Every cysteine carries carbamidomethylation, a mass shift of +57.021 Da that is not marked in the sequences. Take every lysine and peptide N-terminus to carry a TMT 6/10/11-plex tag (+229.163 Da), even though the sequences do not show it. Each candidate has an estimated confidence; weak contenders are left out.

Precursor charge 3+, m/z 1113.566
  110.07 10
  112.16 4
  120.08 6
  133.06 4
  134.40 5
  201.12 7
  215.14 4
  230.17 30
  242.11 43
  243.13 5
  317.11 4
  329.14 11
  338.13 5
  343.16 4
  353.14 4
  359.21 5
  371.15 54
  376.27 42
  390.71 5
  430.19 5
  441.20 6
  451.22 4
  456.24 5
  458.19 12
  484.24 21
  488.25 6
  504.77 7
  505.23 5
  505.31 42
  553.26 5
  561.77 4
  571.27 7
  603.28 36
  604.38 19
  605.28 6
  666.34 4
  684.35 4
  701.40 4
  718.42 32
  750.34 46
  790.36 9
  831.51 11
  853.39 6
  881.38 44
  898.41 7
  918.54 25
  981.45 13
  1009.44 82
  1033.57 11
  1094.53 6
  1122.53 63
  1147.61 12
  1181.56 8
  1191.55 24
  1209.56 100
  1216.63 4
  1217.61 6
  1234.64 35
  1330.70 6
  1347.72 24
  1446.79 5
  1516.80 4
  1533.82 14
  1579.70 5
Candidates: {"EEDFMQLSP[+15.9949]QELISVISNDSLNVEK": "99%"}
Mods: oxidation on P9
Bond coverage: 21 of 24
Observed mass: 3337.676 Da
Peak assignments: 376.27 -> y1 +K | 505.31 -> y2 +E | 604.38 -> y3 +V | 718.42 -> y4 +N | 831.51 -> y5 +L | 918.54 -> y6 +S | 1033.57 -> y7 +D | 1147.61 -> y8 +N | 1234.64 -> y9 +S | 1347.72 -> y10 +I | 1446.79 -> y11 +V | 1533.82 -> y12 +S | 359.21 -> b1 +E | 488.25 -> b2 +E | 603.28 -> b3 +D | 750.34 -> b4 +F | 881.38 -> b5 +M | 1009.44 -> b6 +Q | 1122.53 -> b7 +L | 1209.56 -> b8 +S | 1579.70 -> b11 +P[+15.9949]QE | 701.40 -> y4-NH3 | 1216.63 -> y9-H2O | 1217.61 -> y9-NH3 | 1330.70 -> y10-NH3 | 1516.80 -> y12-NH3 | 1191.55 -> b8-H2O | 853.39 -> a5 | 981.45 -> a6 | 1094.53 -> a7 | 1181.56 -> a8 | 201.12 -> int(LS) | 215.14 -> int(EL-CO) | 242.11 -> int(P[+15.9949]Q) | 243.13 -> int(EL) | 317.11 -> int(SND) | 329.14 -> int(SP[+15.9949]Q) | 343.16 -> int(NVE) | 353.14 -> int(P[+15.9949]QE-H2O) | 371.15 -> int(P[+15.9949]QE) | 430.19 -> int(ISND) | 456.24 -> int(LNVE) | 458.19 -> int(SP[+15.9949]QE) | 484.24 -> int(P[+15.9949]QEL) | 684.35 -> int(P[+15.9949]QELIS) | 120.08 -> immonium F | 230.17 -> cleaved tag

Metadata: Protein cleavage by trypsin. Precursors were fragmented using HCD.